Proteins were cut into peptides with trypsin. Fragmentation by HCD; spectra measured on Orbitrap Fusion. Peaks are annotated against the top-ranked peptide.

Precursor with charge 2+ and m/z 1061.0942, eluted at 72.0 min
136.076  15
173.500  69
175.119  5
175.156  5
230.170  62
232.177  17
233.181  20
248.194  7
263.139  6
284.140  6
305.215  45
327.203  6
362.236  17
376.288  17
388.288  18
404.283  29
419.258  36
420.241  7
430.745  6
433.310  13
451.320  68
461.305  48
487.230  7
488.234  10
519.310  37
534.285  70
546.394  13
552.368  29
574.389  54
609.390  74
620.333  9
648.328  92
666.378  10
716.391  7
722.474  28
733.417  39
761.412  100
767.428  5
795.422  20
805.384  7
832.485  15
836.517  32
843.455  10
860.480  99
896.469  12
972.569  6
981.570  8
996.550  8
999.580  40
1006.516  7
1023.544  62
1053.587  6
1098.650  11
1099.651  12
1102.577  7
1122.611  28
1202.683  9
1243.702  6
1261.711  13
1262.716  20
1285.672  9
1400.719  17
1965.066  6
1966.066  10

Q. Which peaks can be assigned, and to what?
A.
m/z 451.320: y1 +K[TMTpro]
m/z 552.368: y2 +T
m/z 609.390: y3 +G
m/z 722.474: y4 +L
m/z 836.517: y5 +N
m/z 999.580: y6 +Y
m/z 1098.650: y7 +V
m/z 1261.711: y8 +Y
m/z 419.258: b1 +[TMTpro]-N
m/z 534.285: b2 +D
m/z 648.328: b3 +N
m/z 761.412: b4 +L
m/z 860.480: b5 +V
m/z 1023.544: b6 +Y
m/z 1122.611: b7 +V
m/z 1285.672: b8 +Y
m/z 433.310: y1-H2O
m/z 981.570: y6-H2O
m/z 1243.702: y8-H2O
m/z 843.455: b5-NH3
m/z 1006.516: b6-NH3
m/z 620.333: a3
m/z 733.417: a4
m/z 832.485: a5
m/z 263.139: int(VY)
m/z 327.203: int(NLV)
m/z 136.076: imm(Y)
m/z 305.215: whole tag
m/z 1099.651: y7 13C

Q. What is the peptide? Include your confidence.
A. [TMTpro]-NDNLVYVYNLGTK[TMTpro]
Match probability: 99%

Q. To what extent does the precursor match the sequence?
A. With a calculated m/z of 1061.0954, the error comes to -1.2 ppm.